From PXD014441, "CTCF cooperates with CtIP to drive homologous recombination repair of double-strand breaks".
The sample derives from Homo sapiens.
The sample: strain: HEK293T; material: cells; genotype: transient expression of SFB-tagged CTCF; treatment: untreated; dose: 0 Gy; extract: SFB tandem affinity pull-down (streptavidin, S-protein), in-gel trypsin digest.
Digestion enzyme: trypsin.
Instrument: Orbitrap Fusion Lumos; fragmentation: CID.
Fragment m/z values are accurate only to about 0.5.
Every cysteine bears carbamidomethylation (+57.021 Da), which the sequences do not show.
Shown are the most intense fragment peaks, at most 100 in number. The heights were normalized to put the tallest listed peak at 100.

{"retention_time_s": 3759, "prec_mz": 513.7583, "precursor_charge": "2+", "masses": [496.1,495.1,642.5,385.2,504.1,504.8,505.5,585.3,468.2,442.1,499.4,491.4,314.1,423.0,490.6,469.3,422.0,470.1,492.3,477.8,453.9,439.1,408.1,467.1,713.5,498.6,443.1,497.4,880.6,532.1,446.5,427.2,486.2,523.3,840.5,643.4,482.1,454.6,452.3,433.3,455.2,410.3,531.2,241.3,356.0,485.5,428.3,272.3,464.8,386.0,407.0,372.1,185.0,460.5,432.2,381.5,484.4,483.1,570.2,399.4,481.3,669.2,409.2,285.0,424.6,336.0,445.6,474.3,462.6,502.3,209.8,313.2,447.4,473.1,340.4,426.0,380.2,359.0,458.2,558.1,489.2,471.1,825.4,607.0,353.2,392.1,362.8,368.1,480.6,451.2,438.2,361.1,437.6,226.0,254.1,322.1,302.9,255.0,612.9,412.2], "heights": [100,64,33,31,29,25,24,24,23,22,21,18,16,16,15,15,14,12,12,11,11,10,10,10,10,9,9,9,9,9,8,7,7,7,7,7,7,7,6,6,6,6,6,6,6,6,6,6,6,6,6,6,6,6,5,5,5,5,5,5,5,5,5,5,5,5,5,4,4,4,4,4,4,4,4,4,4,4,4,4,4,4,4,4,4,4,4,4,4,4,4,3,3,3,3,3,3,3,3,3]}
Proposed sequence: (+27.99)-GVEAGPDLLQ [0.90]
Modifications: formylation on the N-terminus
Formula: C44H71N11O17
Monoisotopic mass: 1025.5029 Da
Mass error: -0.9 ppm
Precursor neutral mass: 1025.502 Da
Fragment assignments: [(314.1, "b3"), (385.2, "b4"), (386.0, "b4 isotope"), (442.1, "b5"), (504.8, "precursor-H2O 2+"), (585.3, "y5"), (642.5, "y6"), (643.4, "y6 isotope"), (713.5, "y7"), (880.6, "b9")]